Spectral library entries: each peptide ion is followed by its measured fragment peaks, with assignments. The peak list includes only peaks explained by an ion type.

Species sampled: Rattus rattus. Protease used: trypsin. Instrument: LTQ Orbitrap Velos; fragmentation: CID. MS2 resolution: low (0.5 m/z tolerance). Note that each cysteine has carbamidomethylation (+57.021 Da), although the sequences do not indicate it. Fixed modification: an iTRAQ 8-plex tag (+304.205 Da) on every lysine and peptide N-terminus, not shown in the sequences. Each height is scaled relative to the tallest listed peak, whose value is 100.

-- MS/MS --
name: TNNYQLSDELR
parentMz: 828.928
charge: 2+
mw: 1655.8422
288.26,34 <y2>;
399.24,7 <y3-H2O>;
406.34,11 <b1>;
417.28,48 <y3>;
418.29,9 <y3 isotope>;
502.33,8 <b2-H2O>;
520.28,10 <b2>;
601.36,7 <y5-H2O>;
619.25,26 <y5>;
620.37,8 <y5 isotope>;
634.35,21 <b3>;
635.50,8 <b3 isotope>;
732.46,32 <y6>;
733.46,7 <y6 isotope>;
769.43,8 <a4>;
860.50,17 <y7>;
861.59,6 <y7 isotope>;
907.51,8 <b5-H2O>;
908.46,8 <b5-NH3>;
925.43,31 <b5>;
926.51,10 <b5 isotope>;
1023.51,25 <y8>;
1024.59,11 <y8 isotope>;
1038.51,20 <b6>;
1039.56,11 <b6 isotope>;
1125.64,8 <b7>;
1137.59,21 <y9>;
1138.58,13 <y9 isotope>;
1222.59,10 <b8-H2O>;
1223.65,14 <b8-NH3>;
1240.58,52 <b8>;
1241.57,17 <b8 isotope>;
1251.60,46 <y10>;
1252.55,24 <y10 isotope>;
1352.61,100 <b9-NH3>;
1353.60,70 <b9-NH3 isotope>;
1369.67,31 <b9>;
1370.68,14 <b9 isotope>;
1482.72,10 <b10>
Chance of being right: 0.99

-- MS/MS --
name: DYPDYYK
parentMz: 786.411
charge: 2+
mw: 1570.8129
420.30,100 <b1>;
421.27,10 <b1 isotope>;
451.33,23 <y1>;
452.29,3 <y1 isotope>;
555.29,18 <a2>;
583.30,37 <b2>;
584.33,8 <b2 isotope>;
614.39,13 <y2>;
680.51,3 <b3>;
795.48,34 <b4>;
796.45,8 <b4 isotope>;
892.64,8 <y4>;
958.53,10 <b5>;
959.42,4 <b5 isotope>;
989.53,70 <y5>;
990.57,23 <y5 isotope>;
1121.54,14 <b6>;
1122.52,8 <b6 isotope>;
1152.62,57 <y6>;
1153.58,24 <y6 isotope>
Chance of being right: 0.99

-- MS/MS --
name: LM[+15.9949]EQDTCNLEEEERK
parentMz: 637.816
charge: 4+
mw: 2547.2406
368.89,13 <y3++>;
390.33,12 <a1>;
418.37,95 <b1>;
419.35,16 <b1 isotope>;
451.40,36 <y1>;
497.93,28 <y5++>;
519.81,59 <b6++>;
562.46,70 <y6++>;
565.32,54 <b2>;
566.32,13 <b2 isotope>;
607.45,18 <y2>;
676.08,75 <y8++>;
694.48,35 <b3>;
695.50,12 <b3 isotope>;
713.58,31 <b9++>;
756.11,88 <y9++>;
806.69,55 <y10++>;
822.49,21 <b4>;
864.15,100 <y11++>;
928.15,16 <y12++>;
937.55,9 <b5>;
992.66,10 <y13++>
Chance of being right: 0.99